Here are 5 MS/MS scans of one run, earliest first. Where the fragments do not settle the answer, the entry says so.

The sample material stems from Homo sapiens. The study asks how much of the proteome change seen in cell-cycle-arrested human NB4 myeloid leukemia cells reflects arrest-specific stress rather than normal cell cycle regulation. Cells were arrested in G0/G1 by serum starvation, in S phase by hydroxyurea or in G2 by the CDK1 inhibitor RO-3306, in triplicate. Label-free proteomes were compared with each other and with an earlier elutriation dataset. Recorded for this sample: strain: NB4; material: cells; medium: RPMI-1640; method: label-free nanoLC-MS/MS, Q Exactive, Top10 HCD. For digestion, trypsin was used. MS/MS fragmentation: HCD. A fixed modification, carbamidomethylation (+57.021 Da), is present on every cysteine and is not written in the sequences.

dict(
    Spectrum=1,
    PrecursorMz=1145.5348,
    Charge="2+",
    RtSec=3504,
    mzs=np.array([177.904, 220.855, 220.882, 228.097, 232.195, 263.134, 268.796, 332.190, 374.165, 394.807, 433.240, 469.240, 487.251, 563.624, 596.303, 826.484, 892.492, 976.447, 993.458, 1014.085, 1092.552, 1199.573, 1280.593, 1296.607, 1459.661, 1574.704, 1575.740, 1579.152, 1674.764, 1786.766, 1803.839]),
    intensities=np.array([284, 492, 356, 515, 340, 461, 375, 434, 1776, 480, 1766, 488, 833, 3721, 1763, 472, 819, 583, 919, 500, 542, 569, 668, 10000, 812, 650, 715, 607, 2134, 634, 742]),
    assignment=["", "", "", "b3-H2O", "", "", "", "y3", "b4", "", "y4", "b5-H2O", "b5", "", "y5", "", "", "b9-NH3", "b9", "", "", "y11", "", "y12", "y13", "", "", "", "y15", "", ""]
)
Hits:
1. SSAQLQTNYPSSDNSLYTNAK selected as M+1 (good, 90%)

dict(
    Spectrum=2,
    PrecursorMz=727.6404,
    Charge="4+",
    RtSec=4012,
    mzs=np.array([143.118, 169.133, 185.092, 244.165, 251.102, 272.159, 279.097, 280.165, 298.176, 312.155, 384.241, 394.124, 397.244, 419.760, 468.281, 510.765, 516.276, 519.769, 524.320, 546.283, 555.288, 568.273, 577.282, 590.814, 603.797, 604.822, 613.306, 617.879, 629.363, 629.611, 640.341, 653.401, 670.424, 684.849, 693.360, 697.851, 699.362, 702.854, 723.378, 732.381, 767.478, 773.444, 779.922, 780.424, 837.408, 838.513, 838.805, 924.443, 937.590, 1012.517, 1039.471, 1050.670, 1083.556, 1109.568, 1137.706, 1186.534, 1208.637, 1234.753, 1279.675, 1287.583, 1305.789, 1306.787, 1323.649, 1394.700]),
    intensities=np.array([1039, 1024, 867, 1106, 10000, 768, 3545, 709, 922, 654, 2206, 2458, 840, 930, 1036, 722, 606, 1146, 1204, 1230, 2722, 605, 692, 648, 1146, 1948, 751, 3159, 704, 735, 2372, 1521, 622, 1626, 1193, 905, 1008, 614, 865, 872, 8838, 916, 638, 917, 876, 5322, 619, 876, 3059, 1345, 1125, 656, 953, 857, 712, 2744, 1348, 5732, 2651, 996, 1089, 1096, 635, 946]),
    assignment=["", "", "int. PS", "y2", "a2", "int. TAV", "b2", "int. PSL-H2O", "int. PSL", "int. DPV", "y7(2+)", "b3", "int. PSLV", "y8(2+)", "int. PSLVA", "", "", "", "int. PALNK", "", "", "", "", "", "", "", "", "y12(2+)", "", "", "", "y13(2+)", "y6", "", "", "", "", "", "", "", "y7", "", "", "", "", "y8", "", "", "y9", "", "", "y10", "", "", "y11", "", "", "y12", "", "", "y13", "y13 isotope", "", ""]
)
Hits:
1. DYDPVAARQGQETAVAPSLVAPALNKPK selected as M+1 (good, 90%)

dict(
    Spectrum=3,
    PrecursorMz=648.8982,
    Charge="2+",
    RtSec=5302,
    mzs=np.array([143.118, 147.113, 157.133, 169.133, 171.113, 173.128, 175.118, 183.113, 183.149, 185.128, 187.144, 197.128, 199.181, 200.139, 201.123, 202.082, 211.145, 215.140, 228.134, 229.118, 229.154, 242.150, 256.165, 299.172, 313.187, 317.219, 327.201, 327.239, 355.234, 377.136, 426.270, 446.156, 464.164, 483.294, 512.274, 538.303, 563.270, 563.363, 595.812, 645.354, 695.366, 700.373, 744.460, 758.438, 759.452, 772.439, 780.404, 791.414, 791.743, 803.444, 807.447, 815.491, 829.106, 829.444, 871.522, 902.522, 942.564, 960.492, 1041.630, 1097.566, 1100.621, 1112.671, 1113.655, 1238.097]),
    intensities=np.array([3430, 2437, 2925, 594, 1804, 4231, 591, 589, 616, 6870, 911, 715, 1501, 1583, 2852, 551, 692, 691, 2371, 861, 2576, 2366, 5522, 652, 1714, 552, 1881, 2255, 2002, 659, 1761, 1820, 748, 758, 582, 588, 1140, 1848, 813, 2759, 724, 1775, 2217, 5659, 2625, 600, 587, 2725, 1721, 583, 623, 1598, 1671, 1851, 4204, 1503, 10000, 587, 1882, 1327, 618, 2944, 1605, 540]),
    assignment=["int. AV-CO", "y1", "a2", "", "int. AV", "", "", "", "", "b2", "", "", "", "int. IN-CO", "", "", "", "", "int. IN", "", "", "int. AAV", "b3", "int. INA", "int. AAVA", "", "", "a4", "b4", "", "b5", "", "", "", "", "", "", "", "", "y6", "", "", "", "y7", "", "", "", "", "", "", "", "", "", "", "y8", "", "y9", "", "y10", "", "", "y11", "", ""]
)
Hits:
1. LAAVALINAAIQ[Deamidated]K (tentative, 50%)
2. LAAVALIN[Deamidated]AAIQK (tentative, 45%)

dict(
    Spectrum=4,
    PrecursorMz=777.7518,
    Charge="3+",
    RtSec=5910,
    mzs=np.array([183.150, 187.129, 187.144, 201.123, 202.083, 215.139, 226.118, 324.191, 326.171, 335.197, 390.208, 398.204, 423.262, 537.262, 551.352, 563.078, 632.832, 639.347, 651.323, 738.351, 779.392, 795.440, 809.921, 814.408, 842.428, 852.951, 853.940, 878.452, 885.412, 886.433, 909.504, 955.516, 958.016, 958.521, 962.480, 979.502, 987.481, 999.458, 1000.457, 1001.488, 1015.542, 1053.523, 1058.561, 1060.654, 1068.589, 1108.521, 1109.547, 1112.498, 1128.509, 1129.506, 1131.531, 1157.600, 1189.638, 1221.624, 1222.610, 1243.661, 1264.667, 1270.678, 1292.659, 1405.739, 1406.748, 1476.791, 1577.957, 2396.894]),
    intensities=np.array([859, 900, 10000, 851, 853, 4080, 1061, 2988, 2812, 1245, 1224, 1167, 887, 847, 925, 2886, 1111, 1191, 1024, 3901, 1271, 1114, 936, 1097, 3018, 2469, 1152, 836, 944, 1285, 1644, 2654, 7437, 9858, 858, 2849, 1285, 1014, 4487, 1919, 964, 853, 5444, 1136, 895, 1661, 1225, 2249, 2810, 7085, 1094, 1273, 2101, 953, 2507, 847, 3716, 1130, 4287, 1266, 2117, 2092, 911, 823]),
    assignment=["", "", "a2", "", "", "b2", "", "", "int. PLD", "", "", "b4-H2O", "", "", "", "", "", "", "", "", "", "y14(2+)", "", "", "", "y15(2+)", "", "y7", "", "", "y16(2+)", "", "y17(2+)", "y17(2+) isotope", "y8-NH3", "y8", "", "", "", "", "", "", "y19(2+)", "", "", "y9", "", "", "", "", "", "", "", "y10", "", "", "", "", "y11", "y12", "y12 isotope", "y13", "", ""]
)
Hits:
1. TLSNPLDLALALETTNSLCRK selected as M+1 (good, 90%)

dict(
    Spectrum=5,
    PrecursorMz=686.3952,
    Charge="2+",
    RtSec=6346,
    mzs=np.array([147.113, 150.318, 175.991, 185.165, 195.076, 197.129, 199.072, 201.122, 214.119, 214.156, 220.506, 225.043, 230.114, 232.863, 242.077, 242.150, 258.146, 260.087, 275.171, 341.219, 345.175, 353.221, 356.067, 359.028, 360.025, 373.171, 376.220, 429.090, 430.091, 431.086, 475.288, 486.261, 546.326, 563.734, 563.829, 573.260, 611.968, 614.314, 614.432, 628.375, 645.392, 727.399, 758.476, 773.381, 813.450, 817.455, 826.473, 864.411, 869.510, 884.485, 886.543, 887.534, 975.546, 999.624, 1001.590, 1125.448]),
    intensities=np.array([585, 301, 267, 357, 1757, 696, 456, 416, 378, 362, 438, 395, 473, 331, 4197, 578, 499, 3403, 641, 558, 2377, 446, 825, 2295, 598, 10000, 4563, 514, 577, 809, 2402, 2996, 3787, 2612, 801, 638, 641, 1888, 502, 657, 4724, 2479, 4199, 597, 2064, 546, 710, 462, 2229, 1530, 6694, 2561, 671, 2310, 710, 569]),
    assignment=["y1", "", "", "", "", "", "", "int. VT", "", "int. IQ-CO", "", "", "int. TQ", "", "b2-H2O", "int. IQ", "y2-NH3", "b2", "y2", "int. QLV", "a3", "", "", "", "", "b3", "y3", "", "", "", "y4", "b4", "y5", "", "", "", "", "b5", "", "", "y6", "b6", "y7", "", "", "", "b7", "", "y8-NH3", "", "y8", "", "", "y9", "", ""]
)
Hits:
1. [Carbamyl]-SELIQLVAVTQK (firm, 99%)